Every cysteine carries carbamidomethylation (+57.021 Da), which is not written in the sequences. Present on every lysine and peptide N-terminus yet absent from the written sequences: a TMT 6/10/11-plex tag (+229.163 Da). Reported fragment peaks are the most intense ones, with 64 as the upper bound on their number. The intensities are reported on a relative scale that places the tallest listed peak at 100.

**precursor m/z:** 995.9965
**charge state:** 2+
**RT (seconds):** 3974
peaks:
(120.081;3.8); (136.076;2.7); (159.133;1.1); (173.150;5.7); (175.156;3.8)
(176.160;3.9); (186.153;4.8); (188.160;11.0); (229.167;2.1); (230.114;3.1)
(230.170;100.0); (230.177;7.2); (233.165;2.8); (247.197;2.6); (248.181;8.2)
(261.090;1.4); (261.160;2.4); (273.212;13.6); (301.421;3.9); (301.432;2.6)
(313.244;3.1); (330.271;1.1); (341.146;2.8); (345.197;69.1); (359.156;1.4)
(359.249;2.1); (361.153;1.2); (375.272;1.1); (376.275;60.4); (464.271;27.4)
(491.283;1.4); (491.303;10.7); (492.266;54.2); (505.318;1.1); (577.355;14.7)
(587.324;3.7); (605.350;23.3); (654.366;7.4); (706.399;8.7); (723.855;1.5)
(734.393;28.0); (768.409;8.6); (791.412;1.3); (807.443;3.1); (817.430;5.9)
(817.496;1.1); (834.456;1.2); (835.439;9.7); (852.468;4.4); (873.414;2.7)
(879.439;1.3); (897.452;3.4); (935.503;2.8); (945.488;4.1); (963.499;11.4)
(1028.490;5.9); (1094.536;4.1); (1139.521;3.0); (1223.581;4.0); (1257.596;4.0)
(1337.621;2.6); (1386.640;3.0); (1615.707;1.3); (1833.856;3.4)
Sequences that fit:
#1 DFIETQMENYDK (99%)
Mods: only the fixed ones
Chemical formula: C82[13C]8H137N17[15N]2O29S
Theoretical neutral mass: 1989.9759 Da
Precursor error: +1.3 ppm
Matched intensity: 84%
Bond coverage: 11 of 11
Source protein: Small conductance calcium-activated potassium channel protein 2 (Kcnn2, P58390)
Residues: 798-809
Organism: Mus musculus
Precursor neutral mass: 1989.978 Da
Stretches of unproven order: none
Labelled peaks:
ion	m/z
y1	376.28
y2	491.30
y3	654.37
y4	768.41
y5	897.45
y6	1028.49
y8	1257.60
y9	1386.64
b1	345.20
b2	492.27
b3	605.35
b4	734.39
b5	835.44
b6	963.50
b7	1094.54
b8	1223.58
b9	1337.62
b11	1615.71
y1-17	359.25
y5-18	879.44
y7-17	1139.52
b5-18	817.43
b6-18	945.49
a2	464.27
a3	577.36
a4	706.40
a5	807.44
a6	935.50
int(TQ)	230.11
int(FI-28)	233.17
int(ME)	261.09
int(FI)	261.16
int(ETQ-18)	341.15
int(ETQ)	359.16
int(TQM)	361.15
imm F	120.08
imm Y	136.08
whole tag	230.17

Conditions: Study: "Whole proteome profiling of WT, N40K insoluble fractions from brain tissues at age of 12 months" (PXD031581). This sample is of Mus musculus origin. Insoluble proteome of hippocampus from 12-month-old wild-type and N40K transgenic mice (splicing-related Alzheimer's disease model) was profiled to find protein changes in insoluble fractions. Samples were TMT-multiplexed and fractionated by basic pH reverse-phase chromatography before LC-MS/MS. The digesting enzyme was trypsin. How were the spectra acquired? On Q Exactive HF, using HCD.